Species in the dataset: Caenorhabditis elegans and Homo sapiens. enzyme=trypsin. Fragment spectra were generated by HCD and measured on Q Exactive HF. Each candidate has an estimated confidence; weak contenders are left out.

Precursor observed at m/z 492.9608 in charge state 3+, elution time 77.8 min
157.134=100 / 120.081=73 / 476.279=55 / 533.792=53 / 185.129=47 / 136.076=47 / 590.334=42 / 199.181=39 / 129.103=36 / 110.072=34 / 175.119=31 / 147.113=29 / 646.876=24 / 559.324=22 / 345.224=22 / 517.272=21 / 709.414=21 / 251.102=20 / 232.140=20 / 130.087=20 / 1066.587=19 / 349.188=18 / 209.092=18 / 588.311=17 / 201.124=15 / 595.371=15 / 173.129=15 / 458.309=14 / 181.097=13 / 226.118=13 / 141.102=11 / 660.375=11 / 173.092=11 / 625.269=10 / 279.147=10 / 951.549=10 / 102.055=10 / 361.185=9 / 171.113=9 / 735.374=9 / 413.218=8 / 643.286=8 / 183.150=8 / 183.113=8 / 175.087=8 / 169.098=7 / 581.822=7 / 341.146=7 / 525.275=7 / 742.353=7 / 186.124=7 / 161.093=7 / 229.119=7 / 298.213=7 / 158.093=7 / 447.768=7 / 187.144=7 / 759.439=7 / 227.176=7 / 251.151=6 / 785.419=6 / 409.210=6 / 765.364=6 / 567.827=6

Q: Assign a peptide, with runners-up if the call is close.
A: AIIIDGK(+57.02)NHLLGR, probable, 90%

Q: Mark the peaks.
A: 175.12 = y1, 232.14 = y2, 345.22 = y3, 458.31 = y4, 595.37 = y5, 709.41 = y6, 447.77 = y7^2, 951.55 = y8, 476.28 = y8^2, 533.79 = y9^2, 590.33 = y10^2, 646.88 = y11^2, 185.13 = b2, 298.21 = b3, 158.09 = y1-NH3, 525.28 = y9-NH3^2, 581.82 = y10-NH3^2, 157.13 = a2, 171.11 = int(LG), 199.18 = int(II-CO), 201.12 = int(ID-CO), 227.18 = int(II), 229.12 = int(ID), 251.15 = int(HL), 110.07 = imm(H)